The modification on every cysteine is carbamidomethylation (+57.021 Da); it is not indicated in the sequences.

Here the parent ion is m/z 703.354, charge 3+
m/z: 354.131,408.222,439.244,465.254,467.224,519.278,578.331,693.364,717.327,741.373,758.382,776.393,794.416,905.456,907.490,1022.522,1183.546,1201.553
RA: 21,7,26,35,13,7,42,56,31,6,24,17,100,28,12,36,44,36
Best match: EQNIKYFYDITDLGNFK [confident]
Calculated mass: 2107.0262 Da; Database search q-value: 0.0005
Annotated peaks: 408.222 (y3), 465.254 (y4), 578.331 (y5), 693.364 (y6), 794.416 (y7), 907.490 (y8), 1022.522 (y9), 776.393 (b6), 1201.553 (b9), 467.224 (b4-H2O), 758.382 (b6-H2O), 905.456 (b7-H2O), 1183.546 (b9-H2O)

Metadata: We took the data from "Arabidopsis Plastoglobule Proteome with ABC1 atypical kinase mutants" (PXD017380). Sample species: Arabidopsis thaliana. For digestion, trypsin was used. Which instrument? Q Exactive.